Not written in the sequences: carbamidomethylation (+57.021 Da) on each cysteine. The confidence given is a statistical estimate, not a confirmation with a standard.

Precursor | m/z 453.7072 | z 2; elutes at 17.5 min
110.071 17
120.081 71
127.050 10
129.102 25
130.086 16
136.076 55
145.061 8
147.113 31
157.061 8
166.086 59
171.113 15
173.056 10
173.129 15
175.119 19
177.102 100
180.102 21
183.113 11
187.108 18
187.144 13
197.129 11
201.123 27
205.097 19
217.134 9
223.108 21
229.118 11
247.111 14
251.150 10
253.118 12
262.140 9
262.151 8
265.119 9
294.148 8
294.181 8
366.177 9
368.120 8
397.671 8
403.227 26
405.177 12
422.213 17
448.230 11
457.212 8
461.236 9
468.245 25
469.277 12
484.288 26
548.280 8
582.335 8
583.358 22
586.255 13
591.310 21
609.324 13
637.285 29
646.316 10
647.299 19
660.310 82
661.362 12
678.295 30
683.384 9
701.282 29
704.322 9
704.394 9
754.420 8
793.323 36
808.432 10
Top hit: LDNNW(+31.99)GR
Chance of being right: 0.35
Explained peaks:
793.323 → y6+
678.295 → y5+
201.123 → a2+
175.119 → y1+
229.118 → b2+

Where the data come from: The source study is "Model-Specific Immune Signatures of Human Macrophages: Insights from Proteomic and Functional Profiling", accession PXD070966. Sample from Homo sapiens. Experimental condition: material: PBMC-derived macrophages; treatment: untreated; time: 48 h; medium: RPMI-1640 with 5% human serum and M-CSF. Protease used: trypsin. MS2 spectra: HCD, acquired on Orbitrap Exploris 480.